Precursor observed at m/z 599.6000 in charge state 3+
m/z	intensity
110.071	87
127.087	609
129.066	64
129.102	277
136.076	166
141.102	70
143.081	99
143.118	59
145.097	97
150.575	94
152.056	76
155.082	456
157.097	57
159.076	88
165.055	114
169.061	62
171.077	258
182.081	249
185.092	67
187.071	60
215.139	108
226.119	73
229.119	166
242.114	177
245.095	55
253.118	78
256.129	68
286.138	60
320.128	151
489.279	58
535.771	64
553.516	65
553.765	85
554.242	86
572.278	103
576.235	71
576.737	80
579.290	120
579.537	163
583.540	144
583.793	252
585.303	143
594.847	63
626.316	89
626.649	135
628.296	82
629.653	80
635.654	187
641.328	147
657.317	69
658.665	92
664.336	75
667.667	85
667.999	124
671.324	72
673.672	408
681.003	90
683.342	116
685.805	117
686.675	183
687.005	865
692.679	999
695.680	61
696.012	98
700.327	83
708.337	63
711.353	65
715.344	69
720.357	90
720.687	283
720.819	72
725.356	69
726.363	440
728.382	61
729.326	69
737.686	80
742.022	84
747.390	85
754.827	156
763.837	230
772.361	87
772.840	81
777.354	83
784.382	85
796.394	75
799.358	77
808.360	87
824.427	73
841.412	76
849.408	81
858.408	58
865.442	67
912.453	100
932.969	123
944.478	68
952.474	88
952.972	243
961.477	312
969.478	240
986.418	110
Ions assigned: 182.08 is y1, 253.12 is y2, 728.38 is b6, 865.44 is b7, 952.47 is b8, 628.30 is b11^2+, 685.81 is b12^2+, 729.33 is b13^2+, 772.84 is b14^2+, 808.36 is b15^2+, 711.35 is b6-NH3, 763.84 is b14-H2O^2+, 799.36 is b15-H2O^2+, 110.07 is H immonium, 136.08 is Y immonium
Call: TYRIGHHSTSDDSSAY
Probability: 90%
Other possibilities: -
Calculated mass: 1795.7762 Da
Cleavages seen: 8 of 15
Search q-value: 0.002
Stretches of unproven order: T1-H6, T9-D11

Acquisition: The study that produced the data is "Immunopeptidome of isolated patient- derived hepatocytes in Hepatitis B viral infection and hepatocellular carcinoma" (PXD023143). Organism of origin: Homo sapiens. Recorded for this sample: extract: HLA-I bound peptides (immunoprecipitation). The experiment did not involve protease digestion of the sample. These are HCD spectra acquired on Orbitrap Fusion Lumos.